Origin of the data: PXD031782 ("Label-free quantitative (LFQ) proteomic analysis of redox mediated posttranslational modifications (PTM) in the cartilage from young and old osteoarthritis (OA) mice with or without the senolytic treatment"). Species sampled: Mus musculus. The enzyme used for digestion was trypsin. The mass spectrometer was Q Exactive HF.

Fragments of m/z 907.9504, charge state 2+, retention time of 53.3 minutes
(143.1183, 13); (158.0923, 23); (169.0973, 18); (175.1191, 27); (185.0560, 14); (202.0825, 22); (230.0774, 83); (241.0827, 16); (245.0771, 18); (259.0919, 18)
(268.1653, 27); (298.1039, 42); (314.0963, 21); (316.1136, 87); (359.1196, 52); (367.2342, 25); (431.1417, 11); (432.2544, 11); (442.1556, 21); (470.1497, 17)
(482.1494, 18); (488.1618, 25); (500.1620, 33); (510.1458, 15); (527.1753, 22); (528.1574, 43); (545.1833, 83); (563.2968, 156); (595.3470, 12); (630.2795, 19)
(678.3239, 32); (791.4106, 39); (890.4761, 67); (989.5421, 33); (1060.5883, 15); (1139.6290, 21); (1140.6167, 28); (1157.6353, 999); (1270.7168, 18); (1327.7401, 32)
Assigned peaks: 175.1191 y1, 432.2544 y4, 563.2968 y5, 678.3239 y6, 791.4106 y7, 890.4761 y8, 989.5421 y9, 1060.5883 y10, 1157.6353 y11, 1270.7168 y12, 1327.7401 y13, 230.0774 b2, 359.1196 b3, 488.1618 b4, 545.1833 b5, 158.0923 y1-NH3, 1139.6290 y11-H2O, 1140.6167 y11-NH3, 470.1497 b4-H2O, 527.1753 b5-H2O, 202.0825 a2, 169.0973 int. PA, 241.0827 int. EE-H2O, 245.0771 int. DE, 259.0919 int. EE, 268.1653 int. GIP, 298.1039 int. EEG-H2O, 316.1136 int. EEG, 367.2342 int. PAVV, 431.1417 int. DEEG, 595.3470 int. PAVVID
Rank 1: [+57.0215]-GDEEGIPAVVIDMSGLR
Estimated probability: 0.65
Other contenders: none
Observed mass: 1813.886 Da